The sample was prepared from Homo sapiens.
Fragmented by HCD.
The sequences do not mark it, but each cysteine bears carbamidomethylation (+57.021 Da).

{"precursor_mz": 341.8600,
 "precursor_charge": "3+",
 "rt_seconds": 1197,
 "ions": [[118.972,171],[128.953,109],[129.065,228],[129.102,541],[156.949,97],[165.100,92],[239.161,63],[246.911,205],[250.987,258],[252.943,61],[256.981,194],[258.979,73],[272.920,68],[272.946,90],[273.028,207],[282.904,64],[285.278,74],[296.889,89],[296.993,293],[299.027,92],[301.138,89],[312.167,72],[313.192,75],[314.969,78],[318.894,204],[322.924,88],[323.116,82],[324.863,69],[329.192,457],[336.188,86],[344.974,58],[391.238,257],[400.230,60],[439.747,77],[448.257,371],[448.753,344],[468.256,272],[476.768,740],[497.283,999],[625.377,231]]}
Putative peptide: AGNGVKPAPGR (firm)
Theoretical neutral mass: 1022.5621 Da; Explained intensity: 52%; Bond coverage: 7 of 10; From protein: C-Jun-amino-terminal kinase-interacting protein 3 (MAPK8IP3, Q9UPT6); Location: 725-735; Observed mass: 1022.558 Da; Stretches of unproven order: G4-V5, P9-R11
What each peak is: y3 at 329.192, y3++ at 165.100, y4 at 400.230, y5 at 497.283, y6 at 625.377, y6++ at 313.192, y8++ at 391.238, y9++ at 448.257, y10++ at 476.768, b2 at 129.065, y3-NH3 at 312.167, y9-NH3++ at 439.747, y10-NH3++ at 468.256, parent-NH3+++ at 336.188